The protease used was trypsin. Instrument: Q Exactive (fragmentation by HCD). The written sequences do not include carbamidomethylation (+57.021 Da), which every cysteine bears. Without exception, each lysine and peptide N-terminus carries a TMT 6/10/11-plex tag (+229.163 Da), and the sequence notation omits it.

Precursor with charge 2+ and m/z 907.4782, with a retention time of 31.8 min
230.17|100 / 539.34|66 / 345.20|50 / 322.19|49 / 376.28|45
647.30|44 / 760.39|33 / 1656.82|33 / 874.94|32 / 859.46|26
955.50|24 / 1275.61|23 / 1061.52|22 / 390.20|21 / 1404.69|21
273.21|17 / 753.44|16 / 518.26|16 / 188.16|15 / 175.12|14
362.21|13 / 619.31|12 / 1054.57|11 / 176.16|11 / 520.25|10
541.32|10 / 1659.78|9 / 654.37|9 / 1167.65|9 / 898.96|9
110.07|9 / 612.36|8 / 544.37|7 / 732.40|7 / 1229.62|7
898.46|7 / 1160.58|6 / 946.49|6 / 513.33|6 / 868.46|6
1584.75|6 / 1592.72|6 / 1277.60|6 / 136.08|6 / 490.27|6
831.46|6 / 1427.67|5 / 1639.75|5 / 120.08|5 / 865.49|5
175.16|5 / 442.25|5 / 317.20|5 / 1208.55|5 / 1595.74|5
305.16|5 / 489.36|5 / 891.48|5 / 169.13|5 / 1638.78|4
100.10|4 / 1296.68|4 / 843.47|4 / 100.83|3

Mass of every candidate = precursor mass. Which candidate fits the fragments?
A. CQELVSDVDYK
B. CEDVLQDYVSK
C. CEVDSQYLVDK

Select A (CQELVSDVDYK). Matches among the b and y ions: 18 for A, 2 for B and 2 for C.

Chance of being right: 0.99
Marked peaks: 136.08 immonium Y, 230.17 intact tag, 362.21 a1, 376.28 y1, 390.20 b1, 490.27 a2, 518.26 b2, 539.34 y2, 619.31 a3, 647.30 b3, 654.37 y3, 732.40 a4, 753.44 y4, 760.39 b4, 831.46 a5, 859.46 b5, 868.46 y5, 898.46 precursor-H2O²⁺, 898.96 precursor-NH3²⁺, 946.49 b6, 955.50 y6, 1054.57 y7, 1061.52 b7, 1160.58 b8, 1167.65 y8, 1275.61 b9, 1296.68 y9